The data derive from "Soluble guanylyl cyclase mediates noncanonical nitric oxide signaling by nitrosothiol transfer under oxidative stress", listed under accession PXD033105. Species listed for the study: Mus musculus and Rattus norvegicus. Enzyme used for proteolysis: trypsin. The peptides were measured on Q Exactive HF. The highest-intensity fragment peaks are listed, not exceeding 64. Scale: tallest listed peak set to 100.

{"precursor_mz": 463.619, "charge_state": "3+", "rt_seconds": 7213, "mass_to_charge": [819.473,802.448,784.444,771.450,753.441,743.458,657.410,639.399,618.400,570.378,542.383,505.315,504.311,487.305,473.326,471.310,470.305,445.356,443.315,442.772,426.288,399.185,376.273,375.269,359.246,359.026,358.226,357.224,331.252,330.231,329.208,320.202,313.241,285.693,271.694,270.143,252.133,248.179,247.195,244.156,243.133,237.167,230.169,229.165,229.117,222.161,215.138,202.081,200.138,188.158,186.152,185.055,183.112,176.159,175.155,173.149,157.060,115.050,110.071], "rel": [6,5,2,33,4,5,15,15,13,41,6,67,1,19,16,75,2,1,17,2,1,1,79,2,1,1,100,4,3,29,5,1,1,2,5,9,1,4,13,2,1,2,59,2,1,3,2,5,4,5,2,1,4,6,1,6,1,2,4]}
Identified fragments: 376.273 is y1, 505.315 is y2, 618.400 is y3, 819.473 is y5, 358.226 is b1, 471.310 is b2, 570.378 is b3, 657.410 is b4, 771.450 is b5, 359.246 is y1-NH3, 487.305 is y2-H2O, 244.156 is y2-H2O++, 802.448 is y5-NH3, 639.399 is b4-H2O, 753.441 is b5-H2O, 330.231 is a1, 443.315 is a2, 542.383 is a3, 743.458 is a5, 202.081 is SN internal, 215.138 is LE-CO internal, 243.133 is LE internal, 230.169 is cleaved tag
Best candidate: (+229.16)-QIVSNLEK(+229.16) (50%); else (+229.16)-QLVSNLEK(+229.16) (50%)
Leucine and isoleucine cannot be told apart here.
Precursor neutral mass: 1387.835 Da